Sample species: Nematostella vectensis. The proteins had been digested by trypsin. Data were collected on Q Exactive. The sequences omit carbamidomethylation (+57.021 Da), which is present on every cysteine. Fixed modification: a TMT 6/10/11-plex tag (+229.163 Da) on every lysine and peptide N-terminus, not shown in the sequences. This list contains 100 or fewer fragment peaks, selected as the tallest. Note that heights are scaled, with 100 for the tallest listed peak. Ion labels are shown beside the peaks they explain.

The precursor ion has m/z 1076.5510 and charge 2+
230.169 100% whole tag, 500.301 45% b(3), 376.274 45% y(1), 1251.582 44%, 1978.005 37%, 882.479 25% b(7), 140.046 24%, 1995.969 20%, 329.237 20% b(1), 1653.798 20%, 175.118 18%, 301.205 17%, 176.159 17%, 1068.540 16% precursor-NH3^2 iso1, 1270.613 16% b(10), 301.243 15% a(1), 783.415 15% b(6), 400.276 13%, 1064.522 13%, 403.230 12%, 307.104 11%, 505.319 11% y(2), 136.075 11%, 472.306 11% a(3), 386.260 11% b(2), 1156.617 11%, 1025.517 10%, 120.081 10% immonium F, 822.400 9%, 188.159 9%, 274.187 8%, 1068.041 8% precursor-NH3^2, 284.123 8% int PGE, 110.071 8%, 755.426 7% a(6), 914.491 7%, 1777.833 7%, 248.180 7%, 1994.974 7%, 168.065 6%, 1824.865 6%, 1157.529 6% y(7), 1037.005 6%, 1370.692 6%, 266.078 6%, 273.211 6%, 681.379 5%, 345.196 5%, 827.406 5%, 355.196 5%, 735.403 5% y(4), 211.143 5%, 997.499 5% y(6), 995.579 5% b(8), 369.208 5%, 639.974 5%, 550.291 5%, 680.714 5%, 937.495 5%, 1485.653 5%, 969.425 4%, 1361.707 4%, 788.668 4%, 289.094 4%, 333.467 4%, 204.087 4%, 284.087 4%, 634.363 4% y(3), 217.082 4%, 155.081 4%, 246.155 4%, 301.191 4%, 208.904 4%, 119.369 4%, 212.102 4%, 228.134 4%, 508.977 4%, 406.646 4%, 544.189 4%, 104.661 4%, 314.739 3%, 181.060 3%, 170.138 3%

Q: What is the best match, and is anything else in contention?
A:
#1 VGNPGEVICDFTEEK (0.99)

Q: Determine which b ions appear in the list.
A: b1, b2, b3, b6, b7, b8 and b10.